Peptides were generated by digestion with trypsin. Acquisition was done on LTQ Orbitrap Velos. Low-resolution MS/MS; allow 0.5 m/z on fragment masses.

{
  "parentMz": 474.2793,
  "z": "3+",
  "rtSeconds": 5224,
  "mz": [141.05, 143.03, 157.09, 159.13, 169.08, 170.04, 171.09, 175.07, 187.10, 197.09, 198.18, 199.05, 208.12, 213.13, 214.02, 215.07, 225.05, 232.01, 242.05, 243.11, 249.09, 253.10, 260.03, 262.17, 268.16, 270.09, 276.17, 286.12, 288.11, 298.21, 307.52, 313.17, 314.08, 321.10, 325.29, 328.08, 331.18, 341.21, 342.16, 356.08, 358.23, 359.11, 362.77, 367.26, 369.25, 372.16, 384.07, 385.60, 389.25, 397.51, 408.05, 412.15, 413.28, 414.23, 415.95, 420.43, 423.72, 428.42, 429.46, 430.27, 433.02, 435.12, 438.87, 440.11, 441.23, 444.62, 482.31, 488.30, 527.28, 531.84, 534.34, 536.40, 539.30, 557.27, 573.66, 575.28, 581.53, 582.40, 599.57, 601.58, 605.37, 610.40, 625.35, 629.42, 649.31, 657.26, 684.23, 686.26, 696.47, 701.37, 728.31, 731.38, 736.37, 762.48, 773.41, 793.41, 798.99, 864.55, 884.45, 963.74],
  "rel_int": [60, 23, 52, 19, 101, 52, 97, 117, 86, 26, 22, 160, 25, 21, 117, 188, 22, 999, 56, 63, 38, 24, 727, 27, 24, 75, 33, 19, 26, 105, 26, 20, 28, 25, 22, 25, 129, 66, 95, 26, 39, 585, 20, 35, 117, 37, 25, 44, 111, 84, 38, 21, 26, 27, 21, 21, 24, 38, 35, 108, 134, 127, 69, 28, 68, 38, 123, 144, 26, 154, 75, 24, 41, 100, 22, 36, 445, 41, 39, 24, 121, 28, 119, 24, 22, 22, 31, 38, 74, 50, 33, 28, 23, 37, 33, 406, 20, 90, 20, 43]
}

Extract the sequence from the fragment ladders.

The uncharged mass of the precursor at m/z 474.2793 (3+) is 1419.816 Da.

In the y series, reading runs from the C-terminus and begins at water plus a proton (19.018):
y1 175.07: +156.05 = R
y2 276.17: +101.10 = T
y3 389.25: +113.08 = L/I
y4 488.30: +99.05 = V
y5 625.35: +137.05 = H
y6 696.47: +71.12 = A
y7 793.41: +96.94 = P
y8 864.55: +71.14 = A
MH+ exceeds the last y ion by 556.27, corresponding to a stretch of undetermined residues

b series, read from the N-terminus, starting from a proton (1.007):
b2 260.03: +259.02 = maybe C(+57.02) + V, or K/Q + M; order not shown
b3 359.11: +99.08 = V
b5 557.27: +198.16 = maybe P + T, or V + V; order not shown

So far the sequence reads (259.02 Da)V(198.16 Da)APAHVLTR, with masses in place of the unread parts. L = Leu or Ile.

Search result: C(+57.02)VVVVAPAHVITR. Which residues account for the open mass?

C(+57.02)V weighs 259.099, for the gap of 259.02.
VV weighs 198.137, for the gap of 198.16.
Whole peptide: calculated 1419.802 Da, measured 1419.816.

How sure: 0.99
Identified fragments: 157.09 is y1-H2O, 175.07 is y1, 232.01 is a2, 242.05 is b2-H2O, 260.03 is b2, 276.17 is y2, 331.18 is a3, 342.16 is b3-NH3, 359.11 is b3, 389.25 is y3, 397.51 is y7++, 433.02 is y8++, 482.31 is y9++, 488.30 is y4, 531.84 is y10++, 539.30 is b5-H2O, 557.27 is b5, 581.53 is y11++, 625.35 is y5, 696.47 is y6, 793.41 is y7, 864.55 is y8